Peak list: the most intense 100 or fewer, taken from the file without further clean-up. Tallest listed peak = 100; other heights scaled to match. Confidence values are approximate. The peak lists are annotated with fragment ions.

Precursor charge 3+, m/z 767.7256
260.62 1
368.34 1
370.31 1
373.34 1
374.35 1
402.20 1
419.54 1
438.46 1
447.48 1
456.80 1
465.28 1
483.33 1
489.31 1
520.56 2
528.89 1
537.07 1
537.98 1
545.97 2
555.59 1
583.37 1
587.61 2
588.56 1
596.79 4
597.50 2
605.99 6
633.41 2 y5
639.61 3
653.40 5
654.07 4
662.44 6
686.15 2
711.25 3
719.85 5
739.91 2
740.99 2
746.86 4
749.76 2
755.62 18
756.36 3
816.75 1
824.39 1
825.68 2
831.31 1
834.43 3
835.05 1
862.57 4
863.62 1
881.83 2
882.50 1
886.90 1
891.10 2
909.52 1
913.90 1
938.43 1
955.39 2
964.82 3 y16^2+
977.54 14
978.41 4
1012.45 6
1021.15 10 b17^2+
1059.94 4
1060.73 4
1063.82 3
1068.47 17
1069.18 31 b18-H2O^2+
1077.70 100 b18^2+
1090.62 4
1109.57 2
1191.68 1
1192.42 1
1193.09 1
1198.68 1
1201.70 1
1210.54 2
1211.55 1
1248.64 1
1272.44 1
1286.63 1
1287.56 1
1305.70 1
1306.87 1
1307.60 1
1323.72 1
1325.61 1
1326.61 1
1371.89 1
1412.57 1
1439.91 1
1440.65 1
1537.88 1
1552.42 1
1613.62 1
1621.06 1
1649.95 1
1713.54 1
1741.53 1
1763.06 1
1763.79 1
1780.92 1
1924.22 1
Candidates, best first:
* MKLSDFNDITNM[+31.9898]LLLKMNK, 0.80
Measured neutral mass: 2300.155 Da

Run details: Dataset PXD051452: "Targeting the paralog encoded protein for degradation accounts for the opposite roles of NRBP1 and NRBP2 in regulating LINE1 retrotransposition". Organism(s): Homo sapiens. Sample conditions: strain: MCF-7; material: cells; extract: immunoprecipitate, in-gel trypsin digest. The digesting enzyme was trypsin. Fragment masses are of low resolution, good to about 0.5 m/z.